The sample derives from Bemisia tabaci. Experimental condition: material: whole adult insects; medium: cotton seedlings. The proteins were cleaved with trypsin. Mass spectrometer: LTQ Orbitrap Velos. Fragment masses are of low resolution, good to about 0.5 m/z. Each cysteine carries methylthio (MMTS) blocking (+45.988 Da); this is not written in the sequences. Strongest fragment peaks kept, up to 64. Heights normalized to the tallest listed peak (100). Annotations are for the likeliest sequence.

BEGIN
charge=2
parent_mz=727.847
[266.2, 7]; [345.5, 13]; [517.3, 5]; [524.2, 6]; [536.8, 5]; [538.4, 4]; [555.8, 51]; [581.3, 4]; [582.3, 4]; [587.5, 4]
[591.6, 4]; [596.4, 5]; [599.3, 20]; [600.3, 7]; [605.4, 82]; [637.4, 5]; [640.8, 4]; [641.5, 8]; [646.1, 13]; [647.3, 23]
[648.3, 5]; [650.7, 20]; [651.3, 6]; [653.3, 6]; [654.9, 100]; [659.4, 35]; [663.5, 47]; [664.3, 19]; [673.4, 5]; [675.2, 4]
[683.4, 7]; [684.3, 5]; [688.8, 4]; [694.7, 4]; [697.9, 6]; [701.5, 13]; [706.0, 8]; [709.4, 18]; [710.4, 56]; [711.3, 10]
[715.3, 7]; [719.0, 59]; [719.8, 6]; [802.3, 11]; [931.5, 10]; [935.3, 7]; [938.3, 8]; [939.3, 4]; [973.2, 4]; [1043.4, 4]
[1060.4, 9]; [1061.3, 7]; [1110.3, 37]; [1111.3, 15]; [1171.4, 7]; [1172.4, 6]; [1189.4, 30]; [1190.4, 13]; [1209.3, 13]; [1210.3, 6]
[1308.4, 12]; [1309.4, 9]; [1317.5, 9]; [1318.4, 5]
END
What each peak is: 517.3 -> y5; 646.1 -> y6; 802.3 -> y7; 931.5 -> y8; 1060.4 -> y9; 1189.4 -> y10; 1317.5 -> y11; 659.4 -> y11²⁺; 524.2 -> b4; 938.3 -> b7; 1110.3 -> b9; 555.8 -> b9²⁺; 1209.3 -> b10; 605.4 -> b10²⁺; 1308.4 -> b11; 654.9 -> b11²⁺; 1043.4 -> y9-NH3; 1171.4 -> y10-H2O; 719.0 -> p-H2O²⁺; 939.3 -> b7 iso1; 1061.3 -> y9 iso1; 1111.3 -> b9 iso1; 1190.4 -> y10 iso1; 1210.3 -> b10 iso1; 1309.4 -> b11 iso1; 1318.4 -> y11 iso1
Putative IDs:
* HQEEEREGDVVK (very high)
Modifications: none
Elemental formula: C59H95N19O24
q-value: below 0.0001
Protein: Cuticular protein (BEMITA_LOCUS12801, A0A9P0AK44)
Measured neutral mass: 1453.679 Da